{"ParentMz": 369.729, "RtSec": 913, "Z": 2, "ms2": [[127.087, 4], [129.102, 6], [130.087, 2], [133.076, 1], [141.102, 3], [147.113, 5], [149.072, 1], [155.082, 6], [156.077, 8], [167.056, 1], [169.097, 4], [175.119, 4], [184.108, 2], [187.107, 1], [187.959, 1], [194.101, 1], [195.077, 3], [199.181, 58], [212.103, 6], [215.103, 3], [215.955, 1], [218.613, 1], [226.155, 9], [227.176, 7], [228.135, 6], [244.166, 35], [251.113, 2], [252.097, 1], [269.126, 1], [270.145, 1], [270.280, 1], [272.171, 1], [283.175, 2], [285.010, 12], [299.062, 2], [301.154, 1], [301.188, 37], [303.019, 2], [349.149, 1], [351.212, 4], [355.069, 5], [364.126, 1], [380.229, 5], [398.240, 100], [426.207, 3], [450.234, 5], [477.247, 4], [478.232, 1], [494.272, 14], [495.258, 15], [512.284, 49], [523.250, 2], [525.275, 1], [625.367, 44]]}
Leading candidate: IINPGPK (prob. 99%)
Modifications: none | Elemental formula: C34H59N9O9 | Calculated mass: 737.4436 Da | Bonds covered: 6 of 6 | Observed mass: 737.443 Da | Stretches of unproven order: none
Interpreted peaks:
- 127.087: internal PG-CO
- 129.102: y1-H2O
- 130.087: y1-NH3
- 147.113: y1
- 155.082: internal PG
- 184.108: internal NP-CO
- 199.181: a2
- 212.103: internal NP
- 226.155: y2-H2O
- 227.176: b2
- 228.135: internal IN
- 244.166: y2
- 269.126: internal NPG
- 283.175: y3-H2O
- 301.188: y3
- 380.229: y4-H2O
- 398.240: y4
- 495.258: y5-NH3
- 512.284: y5
- 625.367: y6

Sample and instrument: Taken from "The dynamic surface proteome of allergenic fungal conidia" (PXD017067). Conditions of this sample: material: resting conidia. The peptides come from proteins digested with trypsin. The spectra were recorded on Q Exactive.